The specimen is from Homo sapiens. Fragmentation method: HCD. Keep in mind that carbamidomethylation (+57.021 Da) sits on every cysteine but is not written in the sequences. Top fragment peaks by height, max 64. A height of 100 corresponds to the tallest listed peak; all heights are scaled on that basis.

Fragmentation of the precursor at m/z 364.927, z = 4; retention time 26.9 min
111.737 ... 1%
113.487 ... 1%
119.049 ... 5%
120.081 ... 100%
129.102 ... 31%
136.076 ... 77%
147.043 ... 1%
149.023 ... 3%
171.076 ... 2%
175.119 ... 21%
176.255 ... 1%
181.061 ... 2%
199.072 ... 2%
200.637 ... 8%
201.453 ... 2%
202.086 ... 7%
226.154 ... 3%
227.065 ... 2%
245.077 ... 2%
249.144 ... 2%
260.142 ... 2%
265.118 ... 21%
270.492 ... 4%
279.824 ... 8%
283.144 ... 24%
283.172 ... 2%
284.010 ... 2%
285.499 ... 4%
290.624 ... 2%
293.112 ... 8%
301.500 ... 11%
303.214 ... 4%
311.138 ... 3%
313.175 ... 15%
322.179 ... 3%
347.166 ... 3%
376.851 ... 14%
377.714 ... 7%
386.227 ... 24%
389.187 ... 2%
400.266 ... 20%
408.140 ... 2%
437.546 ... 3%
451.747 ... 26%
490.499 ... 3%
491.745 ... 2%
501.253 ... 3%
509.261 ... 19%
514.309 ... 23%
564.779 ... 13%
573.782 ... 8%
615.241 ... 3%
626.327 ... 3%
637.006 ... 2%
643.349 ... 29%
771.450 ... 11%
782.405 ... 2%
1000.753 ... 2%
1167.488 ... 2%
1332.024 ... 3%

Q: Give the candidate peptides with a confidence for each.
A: FYEDMKENPKR (0.99)

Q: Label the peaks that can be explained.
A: 120.08 -> Imm-F; 136.08 -> Imm-Y; 643.35 -> y5; 451.75 -> y7++; 283.14 -> a2; 386.23 -> y6++; 514.31 -> y4; 265.12 -> int. YE-CO; 175.12 -> y1; 400.27 -> y3; 509.26 -> y8++; 313.18 -> y5-H2O++; 564.78 -> y9-H2O++; 771.45 -> y6; 301.50 -> y7+++; 293.11 -> int. YE; 573.78 -> y9++; 200.64 -> y3++; 377.71 -> y6-NH3++; 303.21 -> y2; 322.18 -> y5++; 311.14 -> b2; 626.33 -> y5-NH3; 226.15 -> int. PK; 227.07 -> int. ED-H2O; 408.14 -> int. YED; 249.14 -> y4-NH3++; 260.14 -> int. MK; 389.19 -> int. MKE; 245.08 -> int. ED